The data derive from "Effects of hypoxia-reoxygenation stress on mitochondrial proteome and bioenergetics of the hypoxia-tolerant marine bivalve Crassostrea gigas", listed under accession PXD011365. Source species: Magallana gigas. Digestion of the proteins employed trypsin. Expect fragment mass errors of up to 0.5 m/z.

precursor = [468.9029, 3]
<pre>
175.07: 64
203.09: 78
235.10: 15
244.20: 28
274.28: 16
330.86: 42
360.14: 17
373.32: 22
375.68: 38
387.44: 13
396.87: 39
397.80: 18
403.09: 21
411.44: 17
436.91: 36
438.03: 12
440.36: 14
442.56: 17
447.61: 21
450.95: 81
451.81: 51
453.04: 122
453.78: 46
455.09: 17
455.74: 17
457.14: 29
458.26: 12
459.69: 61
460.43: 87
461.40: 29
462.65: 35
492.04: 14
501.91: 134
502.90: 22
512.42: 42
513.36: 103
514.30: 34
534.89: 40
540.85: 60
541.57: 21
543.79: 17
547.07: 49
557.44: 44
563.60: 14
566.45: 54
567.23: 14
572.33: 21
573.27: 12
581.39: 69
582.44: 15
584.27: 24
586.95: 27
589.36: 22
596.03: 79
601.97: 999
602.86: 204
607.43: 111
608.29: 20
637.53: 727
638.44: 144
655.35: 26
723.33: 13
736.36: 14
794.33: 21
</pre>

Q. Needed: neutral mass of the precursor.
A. 1403.687 Da, i.e. (m/z − 1.00728) × 3.

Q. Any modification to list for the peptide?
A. Negative.

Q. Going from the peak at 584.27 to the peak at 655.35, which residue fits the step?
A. The gap amounts to 71.08; the matching residue is alanine (A) at residue mass 71.04.

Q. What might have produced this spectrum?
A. MAAEPIHAPNEPK
Match probability: 0.99

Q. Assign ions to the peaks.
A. 373.32 y3; 584.27 y5; 655.35 y6; 396.87 y7^2+; 453.04 y8^2+; 501.91 y9^2+; 601.97 y11^2+; 637.53 y12^2+; 203.09 b2; 403.09 b4; 375.68 b7^2+; 459.69 b9^2+; 581.39 b11^2+; 450.95 b9-H2O^2+; 175.07 a2

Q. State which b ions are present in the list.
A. b2, b4, b7, b9 and b11.

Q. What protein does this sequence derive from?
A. TraB domain-containing protein (A0A8W8M6V3), residues 321 to 333 (shared; other genes: 5).

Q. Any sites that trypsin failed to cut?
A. No site was missed.